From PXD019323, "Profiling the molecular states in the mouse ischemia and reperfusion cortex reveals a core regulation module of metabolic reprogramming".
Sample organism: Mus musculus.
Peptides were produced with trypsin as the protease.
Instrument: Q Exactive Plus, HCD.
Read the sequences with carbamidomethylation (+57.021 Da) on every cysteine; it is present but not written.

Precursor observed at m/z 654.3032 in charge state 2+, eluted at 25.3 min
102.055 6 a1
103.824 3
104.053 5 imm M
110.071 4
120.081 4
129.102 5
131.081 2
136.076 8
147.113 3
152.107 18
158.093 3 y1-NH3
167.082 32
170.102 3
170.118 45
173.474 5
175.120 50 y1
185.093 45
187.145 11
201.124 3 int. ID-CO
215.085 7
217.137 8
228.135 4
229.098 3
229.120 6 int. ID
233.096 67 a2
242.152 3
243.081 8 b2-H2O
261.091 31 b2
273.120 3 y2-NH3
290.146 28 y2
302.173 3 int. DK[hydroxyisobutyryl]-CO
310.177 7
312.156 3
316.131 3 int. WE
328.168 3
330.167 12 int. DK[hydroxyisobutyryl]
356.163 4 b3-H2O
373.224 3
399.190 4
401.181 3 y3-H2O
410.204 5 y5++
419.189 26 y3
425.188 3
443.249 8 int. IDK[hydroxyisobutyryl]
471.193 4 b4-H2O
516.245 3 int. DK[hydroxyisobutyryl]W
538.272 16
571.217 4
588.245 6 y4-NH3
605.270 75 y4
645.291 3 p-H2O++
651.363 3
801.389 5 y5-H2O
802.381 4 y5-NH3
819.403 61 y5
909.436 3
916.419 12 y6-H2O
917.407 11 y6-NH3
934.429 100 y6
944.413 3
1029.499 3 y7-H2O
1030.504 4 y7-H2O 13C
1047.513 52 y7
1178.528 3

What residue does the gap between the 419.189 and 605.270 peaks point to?
That is a gap of 186.081, so it matches tryptophan (W) (residue mass 186.079).

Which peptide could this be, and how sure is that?
EMIDK[hydroxyisobutyryl]WEDR
Match probability: 90%

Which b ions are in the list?
b2.

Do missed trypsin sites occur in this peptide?
Count: 0.